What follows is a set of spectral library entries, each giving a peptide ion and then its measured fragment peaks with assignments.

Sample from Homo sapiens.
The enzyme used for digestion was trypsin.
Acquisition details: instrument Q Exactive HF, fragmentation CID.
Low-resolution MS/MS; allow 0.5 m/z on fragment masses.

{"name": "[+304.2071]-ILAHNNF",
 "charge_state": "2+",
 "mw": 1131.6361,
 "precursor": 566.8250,
 "Mz": [212.10, 229.11, 252.05, 356.31, 360.12, 370.33, 376.18, 377.15, 378.78, 390.30, 394.20, 413.38, 418.29, 427.32, 435.50, 436.26, 451.24, 461.93, 470.41, 471.52, 475.60, 476.48, 484.58, 493.36, 514.20, 519.35, 531.32, 532.16, 533.79, 534.82, 535.80, 536.58, 540.33, 542.16, 543.69, 544.33, 548.55, 549.55, 550.27, 550.96, 551.97, 557.72, 558.35, 559.62, 585.19, 602.38, 603.32, 607.01, 647.59, 658.95, 694.40, 698.30, 711.53, 715.34, 739.43, 740.35, 771.40, 853.46, 972.50, 973.56, 975.49, 976.51, 977.46],
 "int": [17, 37, 13, 30, 23, 163, 12, 46, 13, 13, 53, 25, 75, 489, 11, 11, 20, 33, 131, 12, 42, 45, 999, 79, 33, 21, 152, 22, 45, 37, 89, 18, 34, 12, 23, 303, 18, 125, 23, 11, 10, 115, 836, 11, 11, 271, 32, 224, 11, 80, 11, 12, 44, 27, 247, 32, 13, 27, 11, 11, 19, 10, 18],
 "ann": ["", "", "", "", "", "b4++", "", "y3-NH3+", "", "", "y3+", "", "b1+", "b5++", "", "", "", "", "", "", "", "", "b6++", "", "y4-NH3+", "", "y4+ or b2+", "", "", "", "", "", "", "", "", "", "", "", "", "", "", "precursor-H2O++", "", "", "", "b3+", "b3+ isotope", "", "", "", "", "", "a4+", "y6+", "b4+", "b4+ isotope", "", "b5+", "", "", "", "", ""]}
Match confidence: highly likely, 95%

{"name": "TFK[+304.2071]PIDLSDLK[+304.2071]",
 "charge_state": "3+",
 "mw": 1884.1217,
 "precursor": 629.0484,
 "Mz": [326.23, 388.27, 439.34, 446.35, 450.35, 451.34, 452.34, 464.30, 494.76, 504.01, 523.03, 537.55, 540.41, 546.46, 551.40, 554.47, 560.49, 563.44, 564.41, 565.41, 568.45, 569.40, 572.54, 579.46, 580.47, 585.28, 586.07, 593.69, 594.61, 595.36, 596.46, 597.56, 602.06, 603.00, 604.04, 605.22, 607.23, 608.34, 611.30, 612.33, 613.23, 614.46, 617.12, 619.75, 620.44, 641.34, 652.44, 660.53, 661.54, 679.43, 680.43, 681.43, 682.40, 708.83, 709.44, 717.88, 718.53, 751.62, 766.48, 767.46, 864.68, 879.54, 994.55, 1025.84],
 "int": [150, 107, 67, 103, 82, 999, 129, 77, 102, 126, 95, 78, 71, 177, 171, 66, 478, 98, 419, 92, 86, 66, 147, 151, 79, 100, 83, 176, 198, 81, 69, 69, 65, 928, 363, 73, 64, 79, 452, 86, 65, 70, 184, 219, 185, 77, 79, 65, 358, 351, 103, 709, 192, 146, 107, 467, 262, 83, 470, 105, 66, 122, 103, 166],
 "ann": ["", "", "", "b5++", "", "y1+", "y1+ isotope", "", "b6-H2O++", "b6++", "", "", "", "", "b7-H2O++", "y7++", "b7++", "", "y2+", "y2+ isotope", "", "", "", "", "", "", "", "", "", "", "", "", "", "y8++", "", "", "", "", "", "", "", "", "", "", "", "", "b9-H2O++", "", "b9++", "y3+", "y3+ isotope", "b3+", "b3+ isotope", "", "", "b10++", "", "", "y4+", "y4+ isotope", "", "y5+", "y6+", ""]}
Match confidence: almost certain, 99%